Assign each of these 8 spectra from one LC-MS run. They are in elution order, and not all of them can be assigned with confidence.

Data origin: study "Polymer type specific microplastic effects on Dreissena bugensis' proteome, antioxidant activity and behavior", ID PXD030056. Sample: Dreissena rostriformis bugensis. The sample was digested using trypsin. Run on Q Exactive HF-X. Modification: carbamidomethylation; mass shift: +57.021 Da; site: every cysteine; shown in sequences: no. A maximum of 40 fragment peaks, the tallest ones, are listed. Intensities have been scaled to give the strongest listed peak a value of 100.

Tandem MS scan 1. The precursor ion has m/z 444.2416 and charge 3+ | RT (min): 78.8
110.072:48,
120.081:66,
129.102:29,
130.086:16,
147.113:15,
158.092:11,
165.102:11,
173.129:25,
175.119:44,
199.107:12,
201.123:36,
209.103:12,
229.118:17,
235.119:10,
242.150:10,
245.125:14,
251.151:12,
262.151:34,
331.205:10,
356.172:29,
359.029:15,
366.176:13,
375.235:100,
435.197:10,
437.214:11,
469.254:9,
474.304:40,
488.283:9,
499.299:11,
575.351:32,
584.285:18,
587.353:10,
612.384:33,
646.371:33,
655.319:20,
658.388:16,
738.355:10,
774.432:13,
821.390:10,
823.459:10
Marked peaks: y1 = 175.119, y2 = 262.151, y3 = 375.235, y4 = 474.304, y5 = 575.351, b3 = 356.172, b4 = 469.254, b5 = 584.285, b6 = 655.319, y1-NH3 = 158.092, y2-NH3 = 245.125, y6-H2O = 658.388, b7-H2O = 738.355, TV-CO internal = 173.129, TV internal = 201.123, AH internal = 209.103, LD internal = 229.118, HL internal = 251.151, HLD internal = 366.176, AHLD internal = 437.214, immonium H = 110.072, immonium F = 120.081
Peptide: FAHLDATTVLSR
Confidence: 99%
Error: -0.8 ppm | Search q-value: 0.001 | Residues the ladder does not order: F1-H3

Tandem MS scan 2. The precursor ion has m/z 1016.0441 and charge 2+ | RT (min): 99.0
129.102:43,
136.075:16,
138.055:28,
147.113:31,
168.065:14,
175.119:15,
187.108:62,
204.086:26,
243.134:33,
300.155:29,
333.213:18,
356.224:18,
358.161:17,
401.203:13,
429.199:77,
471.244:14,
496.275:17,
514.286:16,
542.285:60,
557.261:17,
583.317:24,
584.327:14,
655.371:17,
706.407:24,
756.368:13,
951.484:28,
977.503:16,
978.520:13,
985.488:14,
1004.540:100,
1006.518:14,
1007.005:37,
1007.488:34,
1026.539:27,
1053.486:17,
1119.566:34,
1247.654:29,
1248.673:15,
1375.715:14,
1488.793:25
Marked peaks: y1 = 147.113, y3 = 333.213, y4 = 496.275, y6 = 706.407, y9 = 1004.540, y10 = 1119.566, y11 = 1247.654, y12 = 1375.715, y13 = 1488.793, b3 = 300.155, b4 = 429.199, b5 = 542.285, b6 = 655.371, b9 = 1026.539, y1-H2O = 129.102, a4 = 401.203, a5 = 514.286, SV internal = 187.108, LE internal = 243.134, DLE internal = 358.161, DLEI internal = 471.244, immonium Y = 136.075
Peptide: ADLEILQKDPNSPLYSVK selected as M+1
Confidence: 99%
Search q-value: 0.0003 | Residues the ladder does not order: A1-L3, P10-S12, P13-L14, S16-V17

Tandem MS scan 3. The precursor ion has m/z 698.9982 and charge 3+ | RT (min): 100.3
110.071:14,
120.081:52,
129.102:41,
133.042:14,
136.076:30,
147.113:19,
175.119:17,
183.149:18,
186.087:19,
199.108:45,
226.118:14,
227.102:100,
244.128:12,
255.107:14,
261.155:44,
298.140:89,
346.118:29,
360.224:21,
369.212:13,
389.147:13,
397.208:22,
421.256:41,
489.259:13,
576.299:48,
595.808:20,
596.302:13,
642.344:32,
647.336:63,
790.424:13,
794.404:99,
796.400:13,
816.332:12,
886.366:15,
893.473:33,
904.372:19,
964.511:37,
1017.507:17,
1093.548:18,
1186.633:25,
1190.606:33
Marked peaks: y1 = 147.113, y2 = 261.155, y3 = 360.224, y5 = 576.299, y6 = 647.336, y7 = 794.404, y8 = 893.473, y9 = 964.511, y10 = 1093.548, y11 = 1190.606, y11²⁺ = 595.808, b2 = 186.087, b3 = 346.118, y1-H2O = 129.102, y2-NH3 = 244.128, b9-H2O = 886.366, PE-CO internal = 199.108, PE internal = 227.102, APE internal = 298.140, CID internal = 389.147, PEAV internal = 397.208, immonium F = 120.081, immonium C(cam) = 133.042
Peptide: ANCIDSTAAPEAVFASEVNK selected as M+1
Confidence: 99%
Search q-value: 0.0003 | Residues the ladder does not order: A1-N2, I4-A9, S16-E17

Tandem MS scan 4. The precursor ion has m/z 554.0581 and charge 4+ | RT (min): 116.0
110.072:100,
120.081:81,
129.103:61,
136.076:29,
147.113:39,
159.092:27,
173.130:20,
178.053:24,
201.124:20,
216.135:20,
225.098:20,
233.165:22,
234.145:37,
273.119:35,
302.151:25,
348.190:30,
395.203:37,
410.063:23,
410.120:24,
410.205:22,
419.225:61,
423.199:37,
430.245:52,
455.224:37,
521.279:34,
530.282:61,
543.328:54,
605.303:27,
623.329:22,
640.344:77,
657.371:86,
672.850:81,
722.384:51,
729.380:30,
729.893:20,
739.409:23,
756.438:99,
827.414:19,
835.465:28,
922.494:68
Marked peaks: y1 = 147.113, y2 = 234.145, y3 = 348.190, y4 = 419.225, y7 = 722.384, y8 = 835.465, y9 = 922.494, y10²⁺ = 530.282, y13²⁺ = 672.850, y14²⁺ = 729.380, b4 = 430.245, b5 = 543.328, b6 = 657.371, b7 = 756.438, y1-H2O = 129.103, y2-H2O = 216.135, y10-H2O²⁺ = 521.279, b6-NH3 = 640.344, b7-NH3 = 739.409, SL-CO internal = 173.130, SL internal = 201.124, HS internal = 225.098, ANS internal = 273.119, GPF internal = 302.151, GIHS internal = 395.203, N(+0.98)GIH internal = 423.199, immonium H = 110.072, immonium F = 120.081
Peptide: KGPFLNVLN(+0.98)GIHSLGFVANSK
Confidence: 90%
Error: +1.3 ppm | Residues the ladder does not order: K1-F4, N9-I11, G15-V17

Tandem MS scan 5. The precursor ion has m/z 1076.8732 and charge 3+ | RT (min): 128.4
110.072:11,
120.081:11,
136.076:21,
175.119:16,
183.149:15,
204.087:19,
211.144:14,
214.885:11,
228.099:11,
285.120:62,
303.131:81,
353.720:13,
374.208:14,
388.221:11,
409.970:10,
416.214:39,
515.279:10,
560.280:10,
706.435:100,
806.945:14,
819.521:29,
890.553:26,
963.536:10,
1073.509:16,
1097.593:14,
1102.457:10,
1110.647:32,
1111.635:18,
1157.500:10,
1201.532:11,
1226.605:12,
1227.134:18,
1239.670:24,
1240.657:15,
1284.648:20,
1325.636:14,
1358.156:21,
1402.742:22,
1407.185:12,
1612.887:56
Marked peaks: y1 = 175.119, y6 = 706.435, y6²⁺ = 353.720, y7 = 819.521, y8 = 890.553, y10 = 1110.647, y11 = 1239.670, y12 = 1402.742, y14 = 1612.887, y14²⁺ = 806.945, y26²⁺ = 1407.185, b3 = 303.131, b4 = 416.214, b5 = 515.279, b2-H2O = 228.099, b3-H2O = 285.120, a4 = 388.221, PI-CO internal = 183.149, PI internal = 211.144, PIY internal = 374.208, immonium H = 110.072, immonium Y = 136.076
Peptide: (+43.01)-TTGIVM(+15.99)DSGDGVSHTVPIYEGYALPHAILR
Confidence: 35%
Lower-ranked matches: anything else [65%]

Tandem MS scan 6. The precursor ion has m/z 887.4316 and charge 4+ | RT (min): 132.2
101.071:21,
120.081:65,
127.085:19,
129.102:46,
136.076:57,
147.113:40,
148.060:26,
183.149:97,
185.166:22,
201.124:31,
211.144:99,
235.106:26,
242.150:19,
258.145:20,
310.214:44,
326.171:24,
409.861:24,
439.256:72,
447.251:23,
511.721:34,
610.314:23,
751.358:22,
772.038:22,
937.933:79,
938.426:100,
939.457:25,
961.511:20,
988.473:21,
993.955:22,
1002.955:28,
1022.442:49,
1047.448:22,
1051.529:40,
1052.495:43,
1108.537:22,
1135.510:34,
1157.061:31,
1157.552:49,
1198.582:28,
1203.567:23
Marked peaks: y1 = 147.113, y4 = 447.251, y16²⁺ = 937.933, y19²⁺ = 1108.537, y20²⁺ = 1157.061, b2 = 235.106, b9 = 1022.442, b10 = 1135.510, y1-H2O = 129.102, y2-NH3 = 258.145, y17-NH3²⁺ = 993.955, LVP internal = 310.214, PIVE internal = 439.256, immonium Q = 101.071, immonium F = 120.081, immonium Y = 136.076
Peptide: YASICQQNGLVPIVEP(+15.99)EVLCDGEHDLFTAQK
Confidence: 20%
Lower-ranked matches: YASICQQNGLVPIVEPEVLCDGEH(+15.99)DLFTAQK [15%]; anything else [65%]
The site of the modification is ambiguous.

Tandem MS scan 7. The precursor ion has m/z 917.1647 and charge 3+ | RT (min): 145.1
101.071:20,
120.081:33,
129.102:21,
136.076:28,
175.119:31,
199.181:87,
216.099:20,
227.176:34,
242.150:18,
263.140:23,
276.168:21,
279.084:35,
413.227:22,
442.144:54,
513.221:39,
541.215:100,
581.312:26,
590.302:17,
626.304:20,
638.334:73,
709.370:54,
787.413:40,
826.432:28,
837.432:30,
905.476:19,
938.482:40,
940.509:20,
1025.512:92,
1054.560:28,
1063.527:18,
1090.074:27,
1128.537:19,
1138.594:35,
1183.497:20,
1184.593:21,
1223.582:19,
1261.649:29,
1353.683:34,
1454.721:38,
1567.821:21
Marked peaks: y1 = 175.119, y2 = 276.168, y3 = 413.227, y5 = 581.312, y6 = 638.334, y7 = 709.370, y8 = 837.432, y9 = 938.482, y10 = 1025.512, y11 = 1138.594, y13 = 1353.683, y14 = 1454.721, y15 = 1567.821, y20²⁺ = 1054.560, y21²⁺ = 1090.074, b2 = 227.176, b9 = 826.432, a2 = 199.181, TN internal = 216.099, LQ internal = 242.150, immonium Q = 101.071
Peptide: LLGPSTAADILQLTNTLSTQAGPAHTR selected as M+2
Confidence: 99%
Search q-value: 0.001 | Residues the ladder does not order: G3-T6, A8-D9, I10-Q12, N15-T16, P23-A24

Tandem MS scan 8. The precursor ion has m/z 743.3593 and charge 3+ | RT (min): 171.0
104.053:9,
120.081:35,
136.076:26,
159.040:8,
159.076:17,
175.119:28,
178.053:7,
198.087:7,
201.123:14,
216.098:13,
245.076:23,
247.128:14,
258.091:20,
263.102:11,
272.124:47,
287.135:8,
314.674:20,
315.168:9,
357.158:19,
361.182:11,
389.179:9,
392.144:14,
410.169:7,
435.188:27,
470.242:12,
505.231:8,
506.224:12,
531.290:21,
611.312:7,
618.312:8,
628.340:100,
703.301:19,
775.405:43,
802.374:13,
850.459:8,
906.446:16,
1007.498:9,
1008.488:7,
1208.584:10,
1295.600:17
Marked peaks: y1 = 175.119, y3 = 361.182, y5 = 531.290, y6 = 628.340, y6²⁺ = 314.674, y7 = 775.405, y8 = 906.446, y9 = 1007.498, y12 = 1208.584, y13 = 1295.600, b1 = 159.040, b2 = 272.124, b3 = 435.188, b4 = 506.224, y6-NH3 = 611.312, b6-H2O = 703.301, b7-H2O = 802.374, NT-H2O internal = 198.087, TV internal = 201.123, NT internal = 216.098, ANT internal = 287.135, NTV internal = 315.168, immonium M = 104.053, immonium F = 120.081, immonium Y = 136.076
Peptide: (+43.01)-DLYANTVLSGGSTMFPGIADR
Confidence: 90%
Error: -0.8 ppm | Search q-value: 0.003 | Residues the ladder does not order: N5-L8, G10-S12, G17-I18, A19-D20